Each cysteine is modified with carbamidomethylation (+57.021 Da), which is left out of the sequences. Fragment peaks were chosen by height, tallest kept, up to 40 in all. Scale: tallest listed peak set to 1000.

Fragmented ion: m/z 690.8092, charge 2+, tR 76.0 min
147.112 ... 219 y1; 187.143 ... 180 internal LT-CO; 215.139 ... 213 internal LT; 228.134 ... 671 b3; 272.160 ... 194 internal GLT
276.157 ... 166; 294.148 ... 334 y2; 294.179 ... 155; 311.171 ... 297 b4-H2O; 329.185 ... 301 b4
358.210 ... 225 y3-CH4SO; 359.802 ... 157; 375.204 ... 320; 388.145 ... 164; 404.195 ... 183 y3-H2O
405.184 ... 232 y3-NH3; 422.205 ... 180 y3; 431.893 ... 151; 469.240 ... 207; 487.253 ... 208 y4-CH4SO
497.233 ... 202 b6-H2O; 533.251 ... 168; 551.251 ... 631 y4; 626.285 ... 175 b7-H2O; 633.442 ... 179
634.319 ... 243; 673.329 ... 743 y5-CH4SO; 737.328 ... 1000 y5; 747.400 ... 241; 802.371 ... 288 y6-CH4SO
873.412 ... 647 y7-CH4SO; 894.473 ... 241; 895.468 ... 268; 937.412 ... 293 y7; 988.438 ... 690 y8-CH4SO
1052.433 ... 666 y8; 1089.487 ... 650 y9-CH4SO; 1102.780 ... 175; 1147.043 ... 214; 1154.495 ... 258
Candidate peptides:
* GGLTDAEWEQM(+15.99)K	near certain, 99%
Mods: oxidation on M11 | Calculated mass: 1379.6027 Da | Intensity explained: 74% | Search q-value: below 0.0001

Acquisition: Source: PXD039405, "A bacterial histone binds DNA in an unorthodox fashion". Recorded for this sample: organism: Bdellovibrio bacteriovorus; material: cells; extract: whole cell extract; method: Q Exactive, HCD, 120 min gradient. The proteins were cleaved with trypsin. Fragmentation: HCD.